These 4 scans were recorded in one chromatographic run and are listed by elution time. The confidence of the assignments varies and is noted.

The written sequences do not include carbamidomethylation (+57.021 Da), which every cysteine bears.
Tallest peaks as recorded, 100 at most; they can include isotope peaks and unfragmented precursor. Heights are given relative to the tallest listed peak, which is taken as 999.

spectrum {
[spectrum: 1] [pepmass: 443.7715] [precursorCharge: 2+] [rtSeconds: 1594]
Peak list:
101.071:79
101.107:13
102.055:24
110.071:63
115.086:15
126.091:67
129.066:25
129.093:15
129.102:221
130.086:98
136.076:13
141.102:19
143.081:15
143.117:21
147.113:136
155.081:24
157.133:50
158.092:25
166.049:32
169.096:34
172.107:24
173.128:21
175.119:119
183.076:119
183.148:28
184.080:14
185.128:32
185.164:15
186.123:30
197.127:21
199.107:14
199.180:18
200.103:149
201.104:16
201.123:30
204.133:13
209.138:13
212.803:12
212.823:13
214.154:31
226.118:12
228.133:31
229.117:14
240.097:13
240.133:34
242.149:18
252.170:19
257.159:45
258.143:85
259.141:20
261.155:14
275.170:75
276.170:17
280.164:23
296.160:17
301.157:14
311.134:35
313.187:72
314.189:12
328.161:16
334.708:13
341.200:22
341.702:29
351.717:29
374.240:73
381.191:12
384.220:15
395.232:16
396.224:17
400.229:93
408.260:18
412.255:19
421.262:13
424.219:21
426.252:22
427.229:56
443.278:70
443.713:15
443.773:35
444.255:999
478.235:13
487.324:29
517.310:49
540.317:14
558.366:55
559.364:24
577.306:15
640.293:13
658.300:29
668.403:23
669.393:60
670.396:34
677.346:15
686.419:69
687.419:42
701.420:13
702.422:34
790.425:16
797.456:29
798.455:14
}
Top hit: unassigned

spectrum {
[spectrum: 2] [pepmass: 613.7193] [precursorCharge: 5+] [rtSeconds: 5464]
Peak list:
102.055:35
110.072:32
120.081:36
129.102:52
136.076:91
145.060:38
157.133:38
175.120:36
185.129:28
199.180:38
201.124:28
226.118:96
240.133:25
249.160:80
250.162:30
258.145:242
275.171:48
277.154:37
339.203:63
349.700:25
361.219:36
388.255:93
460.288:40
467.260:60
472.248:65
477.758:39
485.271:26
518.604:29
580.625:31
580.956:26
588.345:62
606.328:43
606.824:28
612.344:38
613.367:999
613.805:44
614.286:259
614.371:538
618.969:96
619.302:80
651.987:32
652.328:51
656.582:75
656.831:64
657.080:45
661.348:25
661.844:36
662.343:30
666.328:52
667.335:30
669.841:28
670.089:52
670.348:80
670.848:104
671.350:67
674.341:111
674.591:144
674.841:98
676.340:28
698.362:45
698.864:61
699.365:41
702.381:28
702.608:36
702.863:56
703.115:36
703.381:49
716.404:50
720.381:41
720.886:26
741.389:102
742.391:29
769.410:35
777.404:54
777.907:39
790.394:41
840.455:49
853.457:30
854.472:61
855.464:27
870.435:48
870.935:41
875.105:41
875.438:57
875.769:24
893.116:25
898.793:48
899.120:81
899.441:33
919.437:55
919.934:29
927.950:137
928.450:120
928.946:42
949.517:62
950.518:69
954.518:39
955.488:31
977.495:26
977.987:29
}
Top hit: unknown

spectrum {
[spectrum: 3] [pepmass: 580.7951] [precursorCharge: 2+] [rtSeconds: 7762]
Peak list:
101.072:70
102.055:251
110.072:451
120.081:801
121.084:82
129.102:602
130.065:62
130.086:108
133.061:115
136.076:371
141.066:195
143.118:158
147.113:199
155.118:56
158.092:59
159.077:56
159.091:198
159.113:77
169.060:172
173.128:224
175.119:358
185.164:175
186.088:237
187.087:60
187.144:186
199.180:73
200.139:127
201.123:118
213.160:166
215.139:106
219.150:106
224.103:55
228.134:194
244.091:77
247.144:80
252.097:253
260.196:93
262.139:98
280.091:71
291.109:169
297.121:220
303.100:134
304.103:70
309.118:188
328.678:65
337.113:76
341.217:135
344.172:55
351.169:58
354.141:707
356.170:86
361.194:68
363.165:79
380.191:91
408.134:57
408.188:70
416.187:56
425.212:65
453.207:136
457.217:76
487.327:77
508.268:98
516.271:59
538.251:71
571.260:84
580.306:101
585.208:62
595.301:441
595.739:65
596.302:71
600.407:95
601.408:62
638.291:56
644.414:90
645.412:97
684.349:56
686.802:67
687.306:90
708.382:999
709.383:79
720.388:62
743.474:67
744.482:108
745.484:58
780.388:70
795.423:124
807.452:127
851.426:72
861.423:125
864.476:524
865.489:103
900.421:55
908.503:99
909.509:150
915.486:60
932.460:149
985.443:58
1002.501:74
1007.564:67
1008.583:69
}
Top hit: no reliable match

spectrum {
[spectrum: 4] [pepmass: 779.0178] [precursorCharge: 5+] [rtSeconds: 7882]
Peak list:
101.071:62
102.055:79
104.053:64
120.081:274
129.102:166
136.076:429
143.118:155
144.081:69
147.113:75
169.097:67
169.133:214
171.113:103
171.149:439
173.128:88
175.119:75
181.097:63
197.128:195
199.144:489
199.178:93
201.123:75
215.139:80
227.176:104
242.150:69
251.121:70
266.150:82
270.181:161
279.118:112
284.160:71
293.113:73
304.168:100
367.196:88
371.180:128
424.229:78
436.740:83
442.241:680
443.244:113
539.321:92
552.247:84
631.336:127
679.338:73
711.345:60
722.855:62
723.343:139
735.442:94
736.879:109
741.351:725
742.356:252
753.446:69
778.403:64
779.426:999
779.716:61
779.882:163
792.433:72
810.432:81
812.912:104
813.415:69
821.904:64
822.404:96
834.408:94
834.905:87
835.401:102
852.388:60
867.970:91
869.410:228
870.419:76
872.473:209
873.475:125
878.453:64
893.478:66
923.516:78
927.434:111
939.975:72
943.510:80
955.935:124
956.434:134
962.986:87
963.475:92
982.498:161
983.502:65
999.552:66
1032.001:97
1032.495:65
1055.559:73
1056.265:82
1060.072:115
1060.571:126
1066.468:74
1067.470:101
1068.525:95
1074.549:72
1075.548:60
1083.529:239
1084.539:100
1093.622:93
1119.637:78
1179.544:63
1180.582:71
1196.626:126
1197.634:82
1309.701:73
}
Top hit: unassigned

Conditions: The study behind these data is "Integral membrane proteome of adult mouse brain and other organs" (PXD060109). The analysed material came from Mus musculus. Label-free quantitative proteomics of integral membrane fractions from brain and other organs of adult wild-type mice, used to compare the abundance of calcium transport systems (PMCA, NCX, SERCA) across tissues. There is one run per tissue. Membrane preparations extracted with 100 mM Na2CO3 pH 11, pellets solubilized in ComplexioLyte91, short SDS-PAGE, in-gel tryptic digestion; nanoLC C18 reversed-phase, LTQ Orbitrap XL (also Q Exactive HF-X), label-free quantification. Sample details: genotype: wild type; material: kidney; extract: integral membrane fraction (carbonate-extracted); time: adult. Digestion protease: trypsin.